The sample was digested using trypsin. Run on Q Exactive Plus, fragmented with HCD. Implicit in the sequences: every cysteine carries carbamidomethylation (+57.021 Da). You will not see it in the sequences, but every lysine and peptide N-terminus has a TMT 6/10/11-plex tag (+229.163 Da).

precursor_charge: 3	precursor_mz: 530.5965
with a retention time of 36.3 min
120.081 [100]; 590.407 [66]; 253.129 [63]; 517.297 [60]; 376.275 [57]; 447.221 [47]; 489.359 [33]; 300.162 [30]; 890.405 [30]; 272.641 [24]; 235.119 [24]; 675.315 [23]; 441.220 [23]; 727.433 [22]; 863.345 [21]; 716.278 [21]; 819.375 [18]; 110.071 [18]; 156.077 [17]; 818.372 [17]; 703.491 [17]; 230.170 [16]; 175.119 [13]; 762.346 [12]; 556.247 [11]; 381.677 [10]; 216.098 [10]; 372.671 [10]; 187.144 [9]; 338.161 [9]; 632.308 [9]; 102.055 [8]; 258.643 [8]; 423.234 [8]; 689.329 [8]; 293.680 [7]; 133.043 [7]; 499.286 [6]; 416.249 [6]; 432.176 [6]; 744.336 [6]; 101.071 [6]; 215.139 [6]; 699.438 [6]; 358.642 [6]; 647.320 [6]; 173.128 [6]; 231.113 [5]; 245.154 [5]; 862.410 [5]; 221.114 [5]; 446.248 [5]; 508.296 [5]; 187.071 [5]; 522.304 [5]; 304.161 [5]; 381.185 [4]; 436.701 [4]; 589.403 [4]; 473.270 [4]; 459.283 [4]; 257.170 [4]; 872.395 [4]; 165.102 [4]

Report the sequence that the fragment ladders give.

The precursor at m/z 530.5965 with charge 3+ has a neutral mass of 1588.768 Da.

y series, read from the C-terminus, starting from water plus a proton (19.018):
y1 175.119: +156.101 = R
y2 304.161: +129.042 = E
y3 441.220: +137.059 = H
y4 556.247: +115.027 = D
y5 716.278: +160.031 = C(+57.02)
y6 863.345: +147.067 = F
What remains between the final y ion and the whole peptide (MH+)? 726.43 = a gap, left open

b ladder as read from the N-terminus, with a proton (1.007) as the base:
b1 416.249: +415.242 = W with the terminal +229.16
b2 517.297: +101.048 = T
b4 727.433: +210.136 = perhaps L/I + P (order unknown)

From these steps alone: WT<gap 210.136>FCDHER.

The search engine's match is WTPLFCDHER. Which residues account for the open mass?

210.136: PL, 210.137 by calculation
The peptide's calculated mass is 1588.766 Da.

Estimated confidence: 0.99
Peak labels: 120.081: imm(F); 517.297: b2; 441.220: y3; 727.433: b4; 863.345: y6; 716.278: y5; 110.071: imm(H); 230.170: intact tag; 175.119: y1; 556.247: y4; 102.055: imm(E); 133.043: imm(C(cam)); 499.286: b2-H2O; 416.249: b1; 432.176: y6++; 699.438: a4; 358.642: y5++; 221.114: y3++; 304.161: y2